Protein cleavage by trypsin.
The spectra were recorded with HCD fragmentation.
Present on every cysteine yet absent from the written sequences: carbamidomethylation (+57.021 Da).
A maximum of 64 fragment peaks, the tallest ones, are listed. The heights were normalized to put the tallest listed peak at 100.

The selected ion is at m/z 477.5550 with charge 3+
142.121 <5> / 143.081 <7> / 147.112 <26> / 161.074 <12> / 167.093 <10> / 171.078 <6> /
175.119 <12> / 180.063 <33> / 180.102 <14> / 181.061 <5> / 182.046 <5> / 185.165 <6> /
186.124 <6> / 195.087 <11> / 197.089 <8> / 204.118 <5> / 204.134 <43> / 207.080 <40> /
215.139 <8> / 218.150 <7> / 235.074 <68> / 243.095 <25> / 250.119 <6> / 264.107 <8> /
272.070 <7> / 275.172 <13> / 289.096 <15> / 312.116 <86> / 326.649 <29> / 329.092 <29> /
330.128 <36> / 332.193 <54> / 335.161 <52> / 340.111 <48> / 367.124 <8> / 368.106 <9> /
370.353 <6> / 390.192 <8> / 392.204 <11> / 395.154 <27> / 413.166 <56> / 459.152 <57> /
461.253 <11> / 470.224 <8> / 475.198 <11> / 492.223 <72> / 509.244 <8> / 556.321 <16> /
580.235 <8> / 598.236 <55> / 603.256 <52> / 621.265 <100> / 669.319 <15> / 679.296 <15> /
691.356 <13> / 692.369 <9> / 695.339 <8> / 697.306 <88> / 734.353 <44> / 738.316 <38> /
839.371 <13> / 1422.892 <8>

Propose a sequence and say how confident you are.
GMGHSQVIECGAGK
Confidence: very high

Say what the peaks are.
147.11,y1
204.13,y2
275.17,y3
332.19,y4
492.22,y5
621.27,y6
734.35,y7
598.24,b6
697.31,b7
470.22,b9^2+
186.12,y2-H2O
475.20,y5-NH3
603.26,y6-H2O
580.24,b6-H2O
679.30,b7-H2O
161.07,a2
289.10,internal-CGA